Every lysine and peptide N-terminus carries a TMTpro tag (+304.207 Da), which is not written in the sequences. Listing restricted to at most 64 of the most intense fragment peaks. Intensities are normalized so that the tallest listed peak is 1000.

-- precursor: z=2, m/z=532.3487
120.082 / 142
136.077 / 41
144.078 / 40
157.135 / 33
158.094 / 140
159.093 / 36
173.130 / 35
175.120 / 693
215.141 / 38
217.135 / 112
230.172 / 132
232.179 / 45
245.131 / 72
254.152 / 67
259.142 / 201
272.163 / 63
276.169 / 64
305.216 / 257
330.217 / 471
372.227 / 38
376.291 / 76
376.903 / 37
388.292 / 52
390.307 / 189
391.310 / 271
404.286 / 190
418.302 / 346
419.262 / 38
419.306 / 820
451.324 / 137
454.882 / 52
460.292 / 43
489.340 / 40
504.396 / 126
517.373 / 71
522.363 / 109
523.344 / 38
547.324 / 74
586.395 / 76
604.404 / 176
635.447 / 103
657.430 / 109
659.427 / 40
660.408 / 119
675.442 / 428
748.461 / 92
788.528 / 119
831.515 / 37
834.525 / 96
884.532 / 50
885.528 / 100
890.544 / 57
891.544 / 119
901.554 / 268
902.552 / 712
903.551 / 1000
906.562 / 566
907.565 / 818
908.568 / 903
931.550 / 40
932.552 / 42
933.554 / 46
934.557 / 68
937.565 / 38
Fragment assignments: y1 175.120, y2 276.169, y4 460.292, y5 547.324, y6 660.408, b1 404.286, b2 517.373, b3 604.404, b4 675.442, b5 788.528, y1-NH3 158.094, y2-NH3 259.142, y3-NH3 372.227, b3-H2O 586.395, b4-H2O 657.430, a1 376.291, p-H2O²⁺ 523.344, internal LSA-H2O 254.152, internal LSA 272.163, intact tag 305.216
Putative IDs: {"VLSAITR": 0.99}
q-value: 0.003 | From protein: Peroxisomal ATPase PEX6 (Pex6, Q99LC9) | Stretches of unproven order: none

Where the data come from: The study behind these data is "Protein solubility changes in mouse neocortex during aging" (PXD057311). This sample is of Mus musculus origin. The study examines how protein solubility changes in mouse neocortex during aging, profiling the insoluble proteome (insolubilome) as a readout of proteostasis. Neocortex tissue fractions from mice of different ages were labelled with 18-plex TMT, pooled and fractionated, so every run contains all conditions. The protease used was trypsin. Which instrument and fragmentation? Orbitrap Exploris 480 and HCD.